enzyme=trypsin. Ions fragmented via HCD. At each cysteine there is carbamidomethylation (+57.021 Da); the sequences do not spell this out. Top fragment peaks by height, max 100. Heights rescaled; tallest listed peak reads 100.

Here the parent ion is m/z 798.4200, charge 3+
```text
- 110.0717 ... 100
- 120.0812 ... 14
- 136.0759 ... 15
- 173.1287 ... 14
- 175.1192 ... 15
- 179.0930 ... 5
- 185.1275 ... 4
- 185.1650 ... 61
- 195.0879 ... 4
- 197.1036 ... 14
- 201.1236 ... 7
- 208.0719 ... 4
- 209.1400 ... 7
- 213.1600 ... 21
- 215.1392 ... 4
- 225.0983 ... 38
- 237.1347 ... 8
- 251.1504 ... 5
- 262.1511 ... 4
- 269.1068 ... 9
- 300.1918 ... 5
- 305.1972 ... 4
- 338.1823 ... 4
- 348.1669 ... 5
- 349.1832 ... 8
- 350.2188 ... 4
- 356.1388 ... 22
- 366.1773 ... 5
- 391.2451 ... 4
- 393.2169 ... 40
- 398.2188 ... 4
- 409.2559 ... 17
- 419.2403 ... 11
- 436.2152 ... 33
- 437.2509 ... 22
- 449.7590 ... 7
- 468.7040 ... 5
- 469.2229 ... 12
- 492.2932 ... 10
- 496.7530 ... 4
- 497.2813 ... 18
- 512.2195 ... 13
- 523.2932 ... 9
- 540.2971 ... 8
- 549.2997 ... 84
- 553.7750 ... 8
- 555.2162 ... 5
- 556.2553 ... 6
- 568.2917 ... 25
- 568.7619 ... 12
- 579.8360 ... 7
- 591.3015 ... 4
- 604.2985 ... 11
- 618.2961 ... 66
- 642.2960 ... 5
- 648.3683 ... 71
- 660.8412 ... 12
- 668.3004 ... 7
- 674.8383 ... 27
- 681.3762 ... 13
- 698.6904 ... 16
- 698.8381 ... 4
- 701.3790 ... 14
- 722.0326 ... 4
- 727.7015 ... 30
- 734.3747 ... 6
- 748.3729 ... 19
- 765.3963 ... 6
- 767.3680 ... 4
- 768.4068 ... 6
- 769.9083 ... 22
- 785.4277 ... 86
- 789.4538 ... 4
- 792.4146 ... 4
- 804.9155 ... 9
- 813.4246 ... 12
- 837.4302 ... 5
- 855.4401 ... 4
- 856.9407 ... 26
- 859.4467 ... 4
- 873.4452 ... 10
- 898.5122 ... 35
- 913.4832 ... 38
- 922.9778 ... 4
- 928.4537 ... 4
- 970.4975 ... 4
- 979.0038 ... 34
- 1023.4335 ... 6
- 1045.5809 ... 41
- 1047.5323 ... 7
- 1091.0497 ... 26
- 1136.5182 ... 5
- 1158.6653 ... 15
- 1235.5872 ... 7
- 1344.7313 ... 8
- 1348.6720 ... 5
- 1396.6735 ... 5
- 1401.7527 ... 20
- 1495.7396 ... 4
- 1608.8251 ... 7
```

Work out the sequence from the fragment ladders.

Converting the precursor at m/z 798.4200 (3+) to neutral mass gives 2392.238 Da.

y series, C-terminal residue first, counted from water plus a proton (19.018):
y1 175.1192: +156.1014 = R
y2 262.1511: +87.0319 = S
y3 349.1832: +87.0321 = S
y4 436.2152: +87.0320 = S
y5 549.2997: +113.0845 = L/I
y6 648.3683: +99.0686 = V
y7 785.4277: +137.0594 = H
y8 898.5122: +113.0845 = L/I
y9 1045.5809: +147.0687 = F
y10 1158.6653: +113.0844 = L/I
y? 1344.7313: +186.0660 = a gap, perhaps W, or A + D, or E + G
y? 1401.7527: +57.0214 = G
From: last y ion; to: whole peptide (MH+); difference: 991.49 = a gap of unknown composition

Series: b; read from: N-terminus; start: a proton (1.007):
b2 213.1600: +212.1527 = a gap, perhaps L/I + V
b3 300.1918: +87.0318 = S
b4 437.2509: +137.0591 = H
b5 568.2917: +131.0408 = M
b6 681.3762: +113.0845 = L/I
b7 768.4068: +87.0306 = S
b8 855.4401: +87.0333 = S
b? 1235.5872: +380.1471 = a gap of unknown composition
b? 1348.6720: +113.0848 = L/I
b? 1495.7396: +147.0676 = F
b? 1608.8251: +113.0855 = L/I

Between the cleavages of b 855.4401 and y 1401.7527, by the precursor mass: 137.06 = H

From these steps alone: <212.1527>SHMLSSHG<186.0660>LFLHVLSSSR. Read L as L or I.

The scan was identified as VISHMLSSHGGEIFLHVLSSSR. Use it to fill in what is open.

212.1527: VI, 212.152 by calculation
186.0660: GE, 186.064 by calculation
The whole peptide comes to 2392.232 Da, against 2392.238 measured.

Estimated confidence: 0.99
Fragment ions: [(110.0717, "H immonium"), (120.0812, "F immonium"), (173.1287, "internal IS-CO"), (175.1192, "y1"), (185.1650, "a2"), (195.0879, "internal HG"), (197.1036, "internal SH-CO"), (201.1236, "internal IS"), (209.1400, "internal HV-CO"), (213.1600, "b2"), (225.0983, "internal SH"), (237.1347, "internal HV"), (251.1504, "internal LH"), (262.1511, "y2"), (269.1068, "internal HM"), (300.1918, "b3"), (338.1823, "internal ISH"), (349.1832, "y3"), (350.2188, "internal LHV"), (356.1388, "internal SHM"), (393.2169, "y7++"), (398.2188, "internal FLH"), (409.2559, "a4"), (419.2403, "b4-H2O"), (436.2152, "y4"), (437.2509, "b4"), (449.7590, "y8++"), (469.2229, "internal ISHM"), (496.7530, "b9++"), (523.2932, "y9++"), (540.2971, "a5"), (549.2997, "y5"), (553.7750, "b11++"), (568.2917, "b5"), (579.8360, "y10++"), (618.2961, "b12++"), (648.3683, "y6"), (674.8383, "b13++"), (681.3762, "b6"), (698.6904, "y19+++"), (701.3790, "y13++"), (727.7015, "y20+++"), (748.3729, "b14++"), (765.3963, "y21+++"), (768.4068, "b7"), (769.9083, "y14++"), (785.4277, "y7"), (792.4146, "parent-H2O+++"), (804.9155, "b15++"), (813.4246, "y15++"), (837.4302, "b8-H2O"), (855.4401, "b8"), (856.9407, "y16++"), (873.4452, "b16++"), (898.5122, "y8"), (913.4832, "y17++"), (922.9778, "b17++"), (979.0038, "y18++"), (1045.5809, "y9"), (1047.5323, "y19++"), (1091.0497, "y20++"), (1158.6653, "y10"), (1235.5872, "b12"), (1344.7313, "y12"), (1348.6720, "b13"), (1401.7527, "y13"), (1495.7396, "b14"), (1608.8251, "b15")]